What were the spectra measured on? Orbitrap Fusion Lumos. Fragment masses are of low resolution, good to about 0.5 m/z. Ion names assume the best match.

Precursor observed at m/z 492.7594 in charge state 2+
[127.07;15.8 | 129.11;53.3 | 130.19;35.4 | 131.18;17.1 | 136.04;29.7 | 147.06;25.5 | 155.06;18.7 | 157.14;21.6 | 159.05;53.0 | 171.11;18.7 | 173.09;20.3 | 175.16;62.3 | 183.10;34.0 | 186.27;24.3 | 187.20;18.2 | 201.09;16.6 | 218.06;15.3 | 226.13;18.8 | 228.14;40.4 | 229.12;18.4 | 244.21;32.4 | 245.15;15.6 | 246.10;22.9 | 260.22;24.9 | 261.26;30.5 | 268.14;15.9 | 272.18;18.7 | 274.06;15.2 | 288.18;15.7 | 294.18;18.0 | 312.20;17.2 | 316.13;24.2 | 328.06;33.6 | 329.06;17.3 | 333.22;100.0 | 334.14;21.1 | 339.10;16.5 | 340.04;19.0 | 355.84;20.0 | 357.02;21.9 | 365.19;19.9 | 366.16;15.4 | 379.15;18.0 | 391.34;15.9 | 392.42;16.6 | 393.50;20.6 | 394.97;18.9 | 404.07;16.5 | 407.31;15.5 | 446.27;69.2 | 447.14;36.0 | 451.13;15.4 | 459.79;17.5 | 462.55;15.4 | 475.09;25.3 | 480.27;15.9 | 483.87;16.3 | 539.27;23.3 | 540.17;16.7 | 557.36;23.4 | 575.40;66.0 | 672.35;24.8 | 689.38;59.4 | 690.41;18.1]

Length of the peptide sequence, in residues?
Length: 9 residues.

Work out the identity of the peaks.
m/z 175.16: y1 +R
m/z 246.10: y2 +A
m/z 333.22: y3 +S
m/z 446.27: y4 +I
m/z 575.40: y5 +E
m/z 689.38: y6 +N
m/z 183.10: b2 +[-17.0265]-QA
m/z 539.27: b5 +LNE
m/z 157.14: y1-H2O
m/z 228.14: y2-H2O
m/z 557.36: y5-H2O
m/z 672.35: y6-NH3
m/z 155.06: a2
m/z 268.14: a3
m/z 483.87: precursor-H2O++
m/z 690.41: y6 isotope

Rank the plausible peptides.
[-17.0265]-QALNEISAR 99%